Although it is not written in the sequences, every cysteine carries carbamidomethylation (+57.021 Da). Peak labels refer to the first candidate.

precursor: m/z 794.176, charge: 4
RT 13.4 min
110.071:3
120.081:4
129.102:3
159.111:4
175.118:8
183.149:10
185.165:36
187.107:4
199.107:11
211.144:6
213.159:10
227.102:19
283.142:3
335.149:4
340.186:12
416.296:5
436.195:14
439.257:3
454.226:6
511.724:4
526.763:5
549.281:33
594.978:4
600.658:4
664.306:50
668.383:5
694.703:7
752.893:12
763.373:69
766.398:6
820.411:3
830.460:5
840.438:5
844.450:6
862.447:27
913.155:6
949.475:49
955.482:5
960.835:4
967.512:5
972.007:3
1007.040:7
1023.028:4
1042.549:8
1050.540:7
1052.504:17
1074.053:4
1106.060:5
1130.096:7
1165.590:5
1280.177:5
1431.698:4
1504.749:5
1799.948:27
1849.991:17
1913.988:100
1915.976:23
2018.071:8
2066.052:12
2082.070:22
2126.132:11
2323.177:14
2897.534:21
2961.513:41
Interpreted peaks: 175.118 [y1], 335.149 [y2], 436.195 [y3], 549.281 [y4], 664.306 [y5], 763.373 [y6], 862.447 [y7], 949.475 [y8], 2323.177 [y21], 2961.513 [y27], 213.159 [b2], 439.257 [b4], 2126.132 [b20], 2897.534 [y27-CH4SO], 185.165 [a2], 159.111 [VS-CO internal], 183.149 [IP-CO internal], 187.107 [VS internal], 199.107 [PT internal], 211.144 [IP internal], 227.102 [PE internal], 340.186 [IPE internal], 454.226 [PELN internal], 120.081 [imm(F)]
Rank 1: VIPELNGKLTGM[Oxidation]AFRVPTANVSVVDLTCR - secure, 99%
Modified residues: oxidation on M12
Calculated mass: 3172.6737 Da
Share of listed intensity explained: 54%
Neutral mass: 3172.675 Da

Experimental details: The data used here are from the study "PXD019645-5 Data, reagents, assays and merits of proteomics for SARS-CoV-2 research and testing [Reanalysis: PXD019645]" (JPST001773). The sample was digested using trypsin. Instrument: Orbitrap Fusion Lumos.